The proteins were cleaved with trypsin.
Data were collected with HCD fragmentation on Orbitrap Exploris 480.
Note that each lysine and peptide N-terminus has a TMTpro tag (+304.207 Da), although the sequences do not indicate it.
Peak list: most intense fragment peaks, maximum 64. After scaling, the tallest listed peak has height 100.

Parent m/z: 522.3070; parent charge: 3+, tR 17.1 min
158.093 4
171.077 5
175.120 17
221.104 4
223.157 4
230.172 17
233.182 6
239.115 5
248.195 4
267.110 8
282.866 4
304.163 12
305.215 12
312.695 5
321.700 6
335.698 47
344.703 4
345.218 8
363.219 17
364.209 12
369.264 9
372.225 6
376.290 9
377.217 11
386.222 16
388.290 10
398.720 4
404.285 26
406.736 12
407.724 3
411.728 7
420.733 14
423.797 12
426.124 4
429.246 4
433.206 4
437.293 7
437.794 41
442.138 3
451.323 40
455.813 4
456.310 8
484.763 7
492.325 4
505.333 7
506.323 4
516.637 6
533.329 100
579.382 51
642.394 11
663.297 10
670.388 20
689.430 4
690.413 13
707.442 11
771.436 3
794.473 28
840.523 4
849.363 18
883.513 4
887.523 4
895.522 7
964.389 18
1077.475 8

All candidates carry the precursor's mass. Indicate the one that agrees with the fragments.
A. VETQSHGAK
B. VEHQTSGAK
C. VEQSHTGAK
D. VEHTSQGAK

D, VEHTSQGAK.

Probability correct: 0.99
Matched peaks: 221.104 int(HT-H2O), 239.115 int(HT), 267.110 int(EH), 305.215 whole tag, 335.698 b3++, 376.290 a1, 377.217 b4-H2O++, 386.222 b4++, 404.285 b1, 420.733 b5-H2O++, 451.323 y1, 484.763 b6-H2O++, 505.333 a2, 533.329 b2, 579.382 y3, 642.394 a3, 670.388 b3, 689.430 y4-H2O, 690.413 y4-NH3, 707.442 y4, 771.436 b4, 794.473 y5, 895.522 y6